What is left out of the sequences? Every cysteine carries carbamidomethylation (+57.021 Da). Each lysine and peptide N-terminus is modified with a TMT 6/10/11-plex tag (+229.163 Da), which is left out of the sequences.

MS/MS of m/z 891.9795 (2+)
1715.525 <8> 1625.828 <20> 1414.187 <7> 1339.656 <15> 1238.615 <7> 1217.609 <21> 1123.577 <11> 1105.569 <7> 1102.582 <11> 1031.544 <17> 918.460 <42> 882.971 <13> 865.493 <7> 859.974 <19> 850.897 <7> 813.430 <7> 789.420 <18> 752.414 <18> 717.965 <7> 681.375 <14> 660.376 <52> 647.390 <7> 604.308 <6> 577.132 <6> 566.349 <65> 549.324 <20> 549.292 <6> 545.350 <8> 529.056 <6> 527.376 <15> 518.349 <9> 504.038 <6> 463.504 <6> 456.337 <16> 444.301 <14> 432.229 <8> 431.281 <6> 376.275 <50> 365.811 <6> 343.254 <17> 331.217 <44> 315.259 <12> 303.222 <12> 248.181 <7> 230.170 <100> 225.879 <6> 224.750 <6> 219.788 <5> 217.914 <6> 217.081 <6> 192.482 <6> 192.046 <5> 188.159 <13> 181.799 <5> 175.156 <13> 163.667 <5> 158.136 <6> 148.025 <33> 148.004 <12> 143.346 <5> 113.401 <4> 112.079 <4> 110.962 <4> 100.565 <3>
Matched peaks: 230.170 whole tag, 566.349 y2, 660.376 b4, 376.275 y1, 331.217 b1, 918.460 b6, 1217.609 b9, 549.324 y2-NH3, 752.414 y4, 789.420 b5, 1031.544 b7, 1339.656 y9, 681.375 y3, 444.301 b2, 882.971 precursor-H2O++, 303.222 a1, 1123.577 y7, 1102.582 b8, 545.350 b3, 865.493 y5, 1238.615 y8, 1105.569 y7-H2O, 217.081 TD internal
Likeliest peptide: TLTDEELADW[Trp->Kynurenin]K [90%]
Chemical formula: C73[13C]8H129N15[15N]2O27
Mass error: -0.5 ppm
Explained intensity: 62%
Bonds covered: 10 of 10
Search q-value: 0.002
Organism: Mus musculus
Order taken from the database: none

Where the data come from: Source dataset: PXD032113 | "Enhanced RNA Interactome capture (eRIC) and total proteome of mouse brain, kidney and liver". Sample: Mus musculus. Recorded for this sample: strain: C57BL/6J; genotype: wild type. Proteins were subjected to digestion with trypsin. Instrument: Orbitrap Fusion Lumos.